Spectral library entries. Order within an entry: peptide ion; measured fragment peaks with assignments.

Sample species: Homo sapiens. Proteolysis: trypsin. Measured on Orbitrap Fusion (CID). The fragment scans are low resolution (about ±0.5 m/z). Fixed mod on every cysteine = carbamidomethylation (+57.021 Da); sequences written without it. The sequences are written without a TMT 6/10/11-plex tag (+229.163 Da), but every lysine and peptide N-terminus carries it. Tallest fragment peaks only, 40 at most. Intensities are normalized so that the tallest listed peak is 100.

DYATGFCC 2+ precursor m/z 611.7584
179.07 7 y1
320.97 11 y2-H2O
321.97 7
339.02 56 y2
369.25 6
376.23 6
470.17 17
479.16 7
495.87 37
504.99 5
522.54 8
530.57 11
533.44 5
543.09 9 y4
569.32 29
579.23 18 b3
580.27 8 b3 isotope
593.81 10
596.84 8
599.82 11
601.66 7
602.79 70 precursor-H2O++
604.06 7
632.79 17
637.33 7
644.13 25 y5
668.33 7
677.76 16
680.26 22 b4
682.44 13
732.61 7
737.27 8 b5
751.54 18
773.23 13
774.55 5
843.18 16
884.38 100 b6
885.24 10 b6 isotope
1044.39 43 b7
1045.38 6 b7 isotope
P(correct): 98%